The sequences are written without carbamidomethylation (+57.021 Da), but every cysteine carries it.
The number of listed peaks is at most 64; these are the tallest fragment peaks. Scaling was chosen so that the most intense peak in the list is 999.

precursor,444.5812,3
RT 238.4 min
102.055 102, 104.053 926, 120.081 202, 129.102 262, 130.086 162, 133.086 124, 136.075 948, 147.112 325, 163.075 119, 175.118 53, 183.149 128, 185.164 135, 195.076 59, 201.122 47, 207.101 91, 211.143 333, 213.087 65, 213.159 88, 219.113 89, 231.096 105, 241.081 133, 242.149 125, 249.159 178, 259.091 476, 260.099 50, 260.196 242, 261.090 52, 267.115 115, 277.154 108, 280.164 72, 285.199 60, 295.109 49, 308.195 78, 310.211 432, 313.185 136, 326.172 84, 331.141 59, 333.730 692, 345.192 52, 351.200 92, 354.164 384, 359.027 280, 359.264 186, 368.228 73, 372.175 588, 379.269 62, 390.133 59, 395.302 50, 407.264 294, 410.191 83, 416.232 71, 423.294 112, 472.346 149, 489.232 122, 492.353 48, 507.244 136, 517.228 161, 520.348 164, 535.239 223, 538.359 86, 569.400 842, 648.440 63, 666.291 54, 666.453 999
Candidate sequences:
* EELYMPPLVIK [99%]
Modified residues: none
Formula: C63H102N12O17S
Precursor mass error: +0.8 ppm
Explained intensity: 79%
From protein: Myoferlin (MYOF, Q9NZM1)
Location: 1366-1376
Organism: Homo sapiens
Residues whose order the peaks leave open: none
Identified fragments:
  666.453 y6
  136.075 imm(Y)
  104.053 imm(M)
  569.400 y5
  333.730 y6++
  372.175 b3
  259.091 b2
  310.211 int(PLV)
  354.164 b3-H2O
  211.143 int(PL)
  147.112 y1
  407.264 int(PPLV)
  129.102 y1-H2O
  260.196 y2
  535.239 b4
  359.264 y3
  249.159 int(LY-CO)
  520.348 int(PPLVI)
  130.086 y1-NH3
  517.228 b4-H2O
  472.346 y4
  507.244 a4
  185.164 int(LV-CO)
  241.081 b2-H2O
  183.149 int(PL-CO)
  267.115 int(YM-CO)
  423.294 int(PLVI)
  277.154 int(LY)
  231.096 a2
  102.055 a1
  213.159 int(LV)
  308.195 int(PPL)
  295.109 int(YM)

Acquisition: This sample is of Homo sapiens origin. The sample: material: primary fallopian tube epithelial cells. Proteolytic enzyme: trypsin. The technique used to fragment the peptides was HCD.